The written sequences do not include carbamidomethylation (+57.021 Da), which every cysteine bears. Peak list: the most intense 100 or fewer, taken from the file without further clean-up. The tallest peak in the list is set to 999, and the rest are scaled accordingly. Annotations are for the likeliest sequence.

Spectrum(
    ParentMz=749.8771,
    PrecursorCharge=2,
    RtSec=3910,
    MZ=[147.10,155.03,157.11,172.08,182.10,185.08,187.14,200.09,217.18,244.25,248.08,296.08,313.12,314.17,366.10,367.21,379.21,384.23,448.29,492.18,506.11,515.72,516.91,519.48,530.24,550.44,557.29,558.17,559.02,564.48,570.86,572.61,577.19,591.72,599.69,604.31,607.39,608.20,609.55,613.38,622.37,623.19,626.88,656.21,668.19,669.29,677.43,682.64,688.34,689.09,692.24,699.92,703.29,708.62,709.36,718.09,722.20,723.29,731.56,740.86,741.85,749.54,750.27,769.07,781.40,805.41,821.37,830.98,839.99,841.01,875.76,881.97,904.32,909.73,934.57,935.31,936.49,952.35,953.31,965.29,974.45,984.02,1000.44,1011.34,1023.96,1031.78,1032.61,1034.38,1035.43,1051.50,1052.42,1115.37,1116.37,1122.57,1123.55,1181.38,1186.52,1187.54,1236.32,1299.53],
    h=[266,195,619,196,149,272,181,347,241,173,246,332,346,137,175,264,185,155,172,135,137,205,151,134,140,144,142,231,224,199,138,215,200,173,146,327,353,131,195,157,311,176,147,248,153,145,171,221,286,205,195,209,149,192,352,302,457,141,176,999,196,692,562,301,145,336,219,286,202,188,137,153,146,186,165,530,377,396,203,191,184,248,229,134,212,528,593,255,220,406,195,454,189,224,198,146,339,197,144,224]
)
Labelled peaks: y(1) 147.10, y(4) 448.29, y(5) 577.19, y(6) 692.24, y(7) 805.41, y(8) 952.35, y(9) 1115.37, y(10) 1186.52, y(11) 1299.53, b(2) 200.09, b(3) 313.12, b(4) 384.23, b(9) 1051.50, b(2)-H2O 182.10, b(3)-NH3 296.08, b(4)-H2O 366.10, b(4)-NH3 367.21, b(5)-NH3 530.24, b(8)-H2O 904.32, b(9)-NH3 1034.38, a(2) 172.08, prec-H2O²⁺ 740.86, y(8)+i 953.31, b(9)+i 1052.42, y(9)+i 1116.37, y(10)+i 1187.54
Proposed sequence: QALAYM(ox)LDETTVK
Match confidence: confident, 99%
Runners-up: none in contention
Modified residues: oxidation on M6
Explained intensity: 29%
Backbone bonds with an ion: 9 of 12
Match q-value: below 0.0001
Residues whose order the peaks leave open: Q1-A2, T10-V12

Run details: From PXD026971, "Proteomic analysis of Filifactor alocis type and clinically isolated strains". The analysed material came from Filifactor alocis. The study compares the whole proteomes of a Filifactor alocis reference strain and nine clinical oral isolates by label-free quantification, in triplicate cultures per strain. Strains carrying the RTX toxin gene ftxA are compared with strains lacking it. Experimental condition: material: cells; medium: fastidious anaerobe agar; time: 3 days; extract: tryptic digest (PreOmics iST). The proteins were cleaved with trypsin. Instrument used: Orbitrap Fusion. Fragmentation used: HCD. Low-resolution MS/MS; allow 0.5 m/z on fragment masses.